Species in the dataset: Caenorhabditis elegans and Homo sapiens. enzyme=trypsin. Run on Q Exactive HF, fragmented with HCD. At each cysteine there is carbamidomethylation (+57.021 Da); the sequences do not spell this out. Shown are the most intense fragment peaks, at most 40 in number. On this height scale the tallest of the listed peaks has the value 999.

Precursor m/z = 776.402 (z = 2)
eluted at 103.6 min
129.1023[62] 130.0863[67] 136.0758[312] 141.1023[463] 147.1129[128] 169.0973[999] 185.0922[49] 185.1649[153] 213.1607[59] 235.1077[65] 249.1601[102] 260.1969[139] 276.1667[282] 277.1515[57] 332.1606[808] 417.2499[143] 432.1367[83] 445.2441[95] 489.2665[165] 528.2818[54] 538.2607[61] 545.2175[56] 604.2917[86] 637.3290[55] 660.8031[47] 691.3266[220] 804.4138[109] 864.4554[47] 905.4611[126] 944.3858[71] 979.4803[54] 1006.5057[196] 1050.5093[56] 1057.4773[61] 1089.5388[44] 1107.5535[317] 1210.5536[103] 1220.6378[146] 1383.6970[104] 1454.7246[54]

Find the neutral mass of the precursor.
1550.789 Da, found by subtracting 1.00728 from the m/z and multiplying the difference by 2.

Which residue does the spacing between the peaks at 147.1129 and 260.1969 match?
The residue matching the gap of 113.0840 is leucine or isoleucine (L/I), residue mass 113.0841.

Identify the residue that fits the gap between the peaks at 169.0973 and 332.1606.
The residue mass of tyrosine (Y) is 163.0633, which matches the gap of 163.0633.

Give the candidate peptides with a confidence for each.
  PAYLTTTLSDNDLK, high, 99%

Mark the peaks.
169.0973  b2
332.1606  b3
141.1023  a2
1107.5535  y10
136.0758  immonium Y
691.3266  y6
1006.5057  y9
489.2665  y4
1220.6378  y11
417.2499  a4
260.1969  y2
147.1129  y1
905.4611  y8
804.4138  y7
1383.6970  y12
445.2441  b4
604.2917  y5
432.1367  internal SDND
130.0863  y1-NH3
235.1077  internal AY
129.1023  y1-H2O
528.2818  b5-H2O
1089.5388  y10-H2O